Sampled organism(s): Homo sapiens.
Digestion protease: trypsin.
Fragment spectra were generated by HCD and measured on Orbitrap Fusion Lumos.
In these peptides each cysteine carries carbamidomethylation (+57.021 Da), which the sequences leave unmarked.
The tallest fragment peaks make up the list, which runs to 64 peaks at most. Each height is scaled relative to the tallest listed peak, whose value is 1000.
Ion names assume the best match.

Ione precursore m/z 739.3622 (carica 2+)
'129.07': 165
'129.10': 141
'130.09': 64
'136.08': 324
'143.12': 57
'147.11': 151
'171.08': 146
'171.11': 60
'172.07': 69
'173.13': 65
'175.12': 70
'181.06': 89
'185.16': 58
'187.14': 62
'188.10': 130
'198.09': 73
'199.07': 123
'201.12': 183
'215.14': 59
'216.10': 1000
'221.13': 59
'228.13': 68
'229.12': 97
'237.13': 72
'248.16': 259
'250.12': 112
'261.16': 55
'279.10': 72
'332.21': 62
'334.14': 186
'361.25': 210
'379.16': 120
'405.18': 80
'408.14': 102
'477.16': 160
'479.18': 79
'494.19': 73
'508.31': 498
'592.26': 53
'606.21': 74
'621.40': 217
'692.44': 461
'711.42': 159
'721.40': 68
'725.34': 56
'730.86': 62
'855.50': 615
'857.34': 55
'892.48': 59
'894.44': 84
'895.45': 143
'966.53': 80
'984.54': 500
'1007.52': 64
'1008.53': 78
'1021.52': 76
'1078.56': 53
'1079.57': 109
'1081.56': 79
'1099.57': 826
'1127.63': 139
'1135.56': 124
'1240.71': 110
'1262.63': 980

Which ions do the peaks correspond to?
y1 (147.11) | y2 (248.16) | y3 (361.25) | y4 (508.31) | y5 (621.40) | y6 (692.44) | y7 (855.50) | y8 (984.54) | y9 (1099.57) | y10 (1262.63) | b2 (216.10) | b3 (379.16) | b4 (494.19) | b7 (857.34) | y1-H2O (129.10) | y1-NH3 (130.09) | y8-H2O (966.53) | y9-H2O (1081.56) | b2-H2O (198.09) | b2-NH3 (199.07) | b4-NH3 (477.16) | b5-NH3 (606.21) | a2 (188.10) | prec-NH3^2+ (730.86) | LT-CO internal (187.14) | LT internal (215.14) | IF internal (261.16) | YD internal (279.10) | YDE internal (408.14) | DEYA internal (479.18) | imm. Y (136.08)

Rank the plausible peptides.
TNYDEYAIFLTK (confident, 99%)

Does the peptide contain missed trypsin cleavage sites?
No site was missed.

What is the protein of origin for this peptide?
Protein AMBP (AMBP, P02760), residues 125 to 136.

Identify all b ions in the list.
b2, b3, b4 and b7.